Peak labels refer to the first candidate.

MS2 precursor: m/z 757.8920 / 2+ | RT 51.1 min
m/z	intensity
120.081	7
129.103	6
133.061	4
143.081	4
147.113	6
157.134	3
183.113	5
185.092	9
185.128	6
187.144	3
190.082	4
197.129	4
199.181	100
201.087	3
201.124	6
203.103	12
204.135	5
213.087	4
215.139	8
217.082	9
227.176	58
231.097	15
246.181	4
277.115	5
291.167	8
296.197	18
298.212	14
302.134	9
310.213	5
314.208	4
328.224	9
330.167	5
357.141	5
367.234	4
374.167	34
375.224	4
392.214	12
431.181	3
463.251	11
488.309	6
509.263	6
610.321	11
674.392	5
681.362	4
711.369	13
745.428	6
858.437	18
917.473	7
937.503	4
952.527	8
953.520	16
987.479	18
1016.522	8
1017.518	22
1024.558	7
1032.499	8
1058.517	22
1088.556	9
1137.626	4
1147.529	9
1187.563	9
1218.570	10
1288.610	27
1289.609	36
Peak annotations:
- y1 +K, 147.113
- y2 +G, 204.135
- y3 +S, 291.167
- y4 +T, 392.214
- y5 +A, 463.251
- y6 +F, 610.321
- y7 +T, 711.369
- y8 +F, 858.437
- y9 +E, 987.479
- y10 +A, 1058.517
- y11 +E, 1187.563
- y12 +T, 1288.610
- b2 +LL, 227.176
- b3 +T, 328.224
- y1-H2O, 129.103
- b3-H2O, 310.213
- a2, 199.181
- internal-LT-CO, 187.144
- internal-LT-H2O, 197.129
- internal-EA, 201.087
- internal-TE-CO, 203.103
- internal-TE-H2O, 213.087
- internal-LT, 215.139
- internal-TE, 231.097
- internal-EF, 277.115
- internal-TEA, 302.134
- internal-TEAE, 431.181
- imm F, 120.081
- y12 isotope, 1289.609
Call: LLTEAEFTFATSGK
ID confidence: 0.99
PTMs: none
Molecular formula: C69H107N15O23
Monoisotopic mass: 1513.7664 Da
Explained intensity: 62%
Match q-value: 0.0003
Protein match: UPF0259 membrane protein plu2479 (plu2479, Q7N475)
Protein positions: 50-63
Protein's organism: Photorhabdus laumondii
Residues the ladder does not order: none

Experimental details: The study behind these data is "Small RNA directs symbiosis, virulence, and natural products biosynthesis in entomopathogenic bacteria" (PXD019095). Sample organism: Photorhabdus laumondii. Cleavage enzyme: trypsin. Tandem mass spectra were obtained on Q Exactive.